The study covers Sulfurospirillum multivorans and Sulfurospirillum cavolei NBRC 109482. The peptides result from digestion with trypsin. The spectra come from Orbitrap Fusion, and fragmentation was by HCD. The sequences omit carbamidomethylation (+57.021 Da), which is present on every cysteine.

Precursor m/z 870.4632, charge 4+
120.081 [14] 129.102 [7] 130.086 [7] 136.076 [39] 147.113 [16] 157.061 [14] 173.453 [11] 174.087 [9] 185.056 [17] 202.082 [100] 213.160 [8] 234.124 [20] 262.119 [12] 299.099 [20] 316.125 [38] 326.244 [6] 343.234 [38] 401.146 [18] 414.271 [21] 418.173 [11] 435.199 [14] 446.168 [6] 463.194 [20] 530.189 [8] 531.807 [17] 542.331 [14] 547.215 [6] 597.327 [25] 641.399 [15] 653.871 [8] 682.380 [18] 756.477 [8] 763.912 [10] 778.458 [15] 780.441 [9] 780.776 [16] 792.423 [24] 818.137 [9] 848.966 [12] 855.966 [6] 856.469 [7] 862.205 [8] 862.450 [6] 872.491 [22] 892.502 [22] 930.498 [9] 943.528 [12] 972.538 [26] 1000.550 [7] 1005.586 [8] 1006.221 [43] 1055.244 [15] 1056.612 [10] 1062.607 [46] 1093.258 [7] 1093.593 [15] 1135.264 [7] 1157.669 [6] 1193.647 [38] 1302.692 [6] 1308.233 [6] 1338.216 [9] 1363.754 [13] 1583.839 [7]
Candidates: {"SNNFTSNVYIRPLIYLGYGIMGLNHVQAPVK": "almost certain"}
Chemical formula: C160H248N42O43S
Calculated mass: 3477.8231 Da
Error: +0.2 ppm
Intensity explained: 85%
Cleavages seen: 24 of 30
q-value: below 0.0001
From protein: Branched-chain-amino-acid aminotransferase (ilvE, A0AA86DX30)
Position in protein: 87-117
Taxon: Sulfurospirillum multivorans
Order not fixed by the main ion series: S1-N2, N7-V8, R11-I14, P29-V30
Fragment matches:
120.081 [14][immonium F] 129.102 [7][y1-H2O] 130.086 [7][y1-NH3] 136.076 [39][immonium Y] 147.113 [16][y1] 157.061 [14][?] 173.453 [11][?] 174.087 [9][a2] 185.056 [17][b2-NH3] 202.082 [100][b2] 213.160 [8][?] 234.124 [20][NF-CO internal] 262.119 [12][NF internal] 299.099 [20][b3-NH3] 316.125 [38][b3] 326.244 [6][?] 343.234 [38][y3] 401.146 [18][?] 414.271 [21][y4] 418.173 [11][?] 435.199 [14][a4] 446.168 [6][b4-NH3] 463.194 [20][b4] 530.189 [8][?] 531.807 [17][y10(2+)] 542.331 [14][y5] 547.215 [6][b5-NH3] 597.327 [25][y11(2+)] 641.399 [15][y6] 653.871 [8][y12(2+)] 682.380 [18][y13(2+)] 756.477 [8][?] 763.912 [10][y14(2+)] 778.458 [15][y7] 780.441 [9][y21(3+)] 780.776 [16][y21(3+)+i] 792.423 [24][y15(2+)] 818.137 [9][y22(3+)] 848.966 [12][y16(2+)] 855.966 [6][?] 856.469 [7][?] 862.205 [8][?] 862.450 [6][?] 872.491 [22][y23(3+)] 892.502 [22][y8] 930.498 [9][y17(2+)] 943.528 [12][y25(3+)] 972.538 [26][y26(3+)] 1000.550 [7][?] 1005.586 [8][y9] 1006.221 [43][y27(3+)] 1055.244 [15][y28(3+)] 1056.612 [10][?] 1062.607 [46][y10] 1093.258 [7][y29(3+)] 1093.593 [15][y29(3+)+i] 1135.264 [7][?] 1157.669 [6][?] 1193.647 [38][y11] 1302.692 [6][?] 1308.233 [6][y23(2+)] 1338.216 [9][?] 1363.754 [13][y13] 1583.839 [7][y15]